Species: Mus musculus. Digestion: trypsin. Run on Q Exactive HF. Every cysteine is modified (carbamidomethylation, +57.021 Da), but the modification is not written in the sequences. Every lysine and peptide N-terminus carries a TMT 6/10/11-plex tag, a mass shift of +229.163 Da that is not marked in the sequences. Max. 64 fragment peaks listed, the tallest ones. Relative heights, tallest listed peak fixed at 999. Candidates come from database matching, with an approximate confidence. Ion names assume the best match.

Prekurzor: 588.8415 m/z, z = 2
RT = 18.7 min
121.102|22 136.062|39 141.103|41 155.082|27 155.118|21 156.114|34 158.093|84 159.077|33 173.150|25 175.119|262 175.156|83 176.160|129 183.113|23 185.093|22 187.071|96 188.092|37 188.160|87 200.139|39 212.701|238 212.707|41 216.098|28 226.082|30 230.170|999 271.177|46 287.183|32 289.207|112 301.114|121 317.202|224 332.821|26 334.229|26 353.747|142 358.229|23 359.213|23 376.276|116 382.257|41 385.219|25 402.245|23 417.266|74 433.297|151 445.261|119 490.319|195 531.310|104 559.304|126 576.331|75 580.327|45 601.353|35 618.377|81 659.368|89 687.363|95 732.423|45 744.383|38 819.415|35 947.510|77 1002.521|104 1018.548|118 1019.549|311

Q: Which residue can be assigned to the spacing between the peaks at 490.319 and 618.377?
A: Gap of 128.058 observed, consistent with residue mass 128.059 for glutamine (Q).

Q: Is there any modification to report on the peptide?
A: No, none to report.

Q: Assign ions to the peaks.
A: y1 +K 376.276; y2 +G 433.297; y3 +G 490.319; y4 +Q 618.377; y5 +N 732.423; b1 +S 317.202; b2 +Q 445.261; b3 +N 559.304; b4 +Q 687.363; b5 +G 744.383; y4-NH3 601.353; a1 289.207; a2 417.266; a3 531.310; a4 659.368; precursor-NH3^2+ 580.327; whole tag 230.170

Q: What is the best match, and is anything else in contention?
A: SQNQGGK - very strong, 99%

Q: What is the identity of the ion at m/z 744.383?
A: m/z 744.383, ion b5, the first 5 residues (SQNQG), charge 1+.

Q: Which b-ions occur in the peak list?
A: b1, b2, b3, b4 and b5.

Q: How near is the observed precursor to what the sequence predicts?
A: We calculate m/z 588.8405, so the error is +1.7 ppm.